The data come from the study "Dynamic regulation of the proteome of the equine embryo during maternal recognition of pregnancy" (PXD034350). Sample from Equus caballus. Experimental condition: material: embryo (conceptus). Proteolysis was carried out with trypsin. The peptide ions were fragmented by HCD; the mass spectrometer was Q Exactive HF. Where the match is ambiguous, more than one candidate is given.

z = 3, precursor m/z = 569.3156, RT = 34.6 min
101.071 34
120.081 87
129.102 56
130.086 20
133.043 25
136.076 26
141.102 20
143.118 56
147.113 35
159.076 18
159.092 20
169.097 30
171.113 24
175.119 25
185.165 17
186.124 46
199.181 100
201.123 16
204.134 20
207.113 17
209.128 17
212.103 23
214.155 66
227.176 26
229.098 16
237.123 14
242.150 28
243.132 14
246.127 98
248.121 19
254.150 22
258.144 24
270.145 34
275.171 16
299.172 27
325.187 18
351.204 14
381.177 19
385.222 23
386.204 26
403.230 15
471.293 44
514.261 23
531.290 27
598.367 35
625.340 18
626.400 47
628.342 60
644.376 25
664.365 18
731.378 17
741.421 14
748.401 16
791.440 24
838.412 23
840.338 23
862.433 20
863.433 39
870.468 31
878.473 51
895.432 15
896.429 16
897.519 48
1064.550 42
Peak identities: 120.081 imm(F) | 143.118 a1 | 129.102 y1-H2O | 878.473 y7 | 1064.550 y8 | 147.113 y1 | 101.071 imm(Q) | 531.290 y4 | 386.204 y3-NH3 | 644.376 y5 | 791.440 y6 | 258.144 y2-NH3 | 171.113 b1 | 385.222 y3-H2O | 514.261 y4-NH3 | 159.092 imm(W) | 130.086 y1-NH3 | 275.171 y2 | 403.230 y3
Top hit: [Carbamidomethyl]-ILETKWSFLQQQK (low, 40%) / ILETK[Carbamidomethyl]WSFLQQQK (very low, 35%) / ILE[Carbamidomethyl]TKWSFLQQQK (very low, 15%)
The peaks do not settle the modification site.
Source protein: Keratin, type II cytoskeletal 8 (KRT8, A0A5F5PVN6); Species: Equus caballus; Observed mass: 1704.925 Da